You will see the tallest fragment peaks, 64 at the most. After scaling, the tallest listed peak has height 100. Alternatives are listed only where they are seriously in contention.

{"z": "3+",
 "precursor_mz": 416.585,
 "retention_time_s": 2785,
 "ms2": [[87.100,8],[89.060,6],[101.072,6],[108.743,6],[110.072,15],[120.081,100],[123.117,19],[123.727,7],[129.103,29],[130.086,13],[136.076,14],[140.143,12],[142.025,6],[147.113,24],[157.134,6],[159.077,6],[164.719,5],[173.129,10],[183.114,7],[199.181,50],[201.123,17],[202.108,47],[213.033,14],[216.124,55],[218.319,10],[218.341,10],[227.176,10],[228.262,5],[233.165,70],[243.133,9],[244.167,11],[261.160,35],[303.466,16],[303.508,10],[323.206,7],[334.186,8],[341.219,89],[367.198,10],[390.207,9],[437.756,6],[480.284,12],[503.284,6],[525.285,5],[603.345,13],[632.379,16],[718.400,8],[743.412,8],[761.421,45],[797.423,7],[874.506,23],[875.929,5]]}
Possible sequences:
* IIFLEYKPPK [confident]
Chemical formula: C63H98N12O14; Monoisotopic mass: 1246.7325 Da; Intensity explained: 60%; Bonds covered: 7 of 9; Protein match: Dipeptidase B, isoform A (Dip-B, Q9VFQ9); Precursor neutral mass: 1246.733 Da; Residues whose order the peaks leave open: Y6-K7
Annotated peaks: imm(F) at 120.081 | y1-H2O at 129.103 | y1-NH3 at 130.086 | imm(Y) at 136.076 | y1 at 147.113 | a2 at 199.181 | b2 at 227.176 | internal-IF-CO at 233.165 | internal-LE at 243.133 | y2 at 244.167 | internal-IF at 261.160 | y3-H2O at 323.206 | y3 at 341.219 | y7²⁺ at 437.756 | internal-IFLE at 503.284 | y5 at 632.379 | y6-H2O at 743.412 | y6 at 761.421 | y7 at 874.506

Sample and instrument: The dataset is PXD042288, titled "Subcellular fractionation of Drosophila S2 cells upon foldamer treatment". The sample originates from Drosophila melanogaster. The sample: material: cultured cells; medium: Schneider's Drosophila medium; time: 48 h. Enzymatic digestion was performed using trypsin. Which instrument and fragmentation? Q Exactive HF and HCD.